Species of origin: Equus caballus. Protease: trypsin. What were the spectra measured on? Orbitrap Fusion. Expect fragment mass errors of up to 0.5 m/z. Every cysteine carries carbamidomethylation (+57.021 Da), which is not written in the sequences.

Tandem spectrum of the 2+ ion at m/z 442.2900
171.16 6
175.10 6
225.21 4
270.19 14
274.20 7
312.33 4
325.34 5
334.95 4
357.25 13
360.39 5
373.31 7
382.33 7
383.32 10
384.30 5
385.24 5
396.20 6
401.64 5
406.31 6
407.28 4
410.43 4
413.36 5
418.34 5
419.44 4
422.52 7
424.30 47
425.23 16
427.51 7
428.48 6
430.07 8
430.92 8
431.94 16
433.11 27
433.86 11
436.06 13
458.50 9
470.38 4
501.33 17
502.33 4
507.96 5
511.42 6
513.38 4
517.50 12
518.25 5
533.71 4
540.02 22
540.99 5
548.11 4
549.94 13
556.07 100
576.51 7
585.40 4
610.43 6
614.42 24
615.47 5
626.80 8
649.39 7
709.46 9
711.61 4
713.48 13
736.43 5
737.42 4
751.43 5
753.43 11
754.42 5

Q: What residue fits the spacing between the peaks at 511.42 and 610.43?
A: A difference of 99.01 is observed; it matches valine (V), residue mass 99.07.

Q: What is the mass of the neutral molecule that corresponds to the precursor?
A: Subtract 1.00728 from the m/z and multiply the result by 2: 882.565 Da.

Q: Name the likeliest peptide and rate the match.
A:
1. GLVLQVVR (firm, 99%)

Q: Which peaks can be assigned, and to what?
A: {"precursor-H2O²⁺": 433.11, "y5": 614.42, "y4": 501.33, "b3": 270.19, "y6²⁺": 357.25, "y6": 713.48, "b4": 383.32, "b7": 709.46, "y3": 373.31, "y2": 274.20, "b5": 511.42, "b6": 610.43, "b2": 171.16, "y1": 175.10, "y5 isotope": 615.47, "y4 isotope": 502.33}

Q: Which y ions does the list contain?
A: y1, y2, y3, y4, y5 and y6.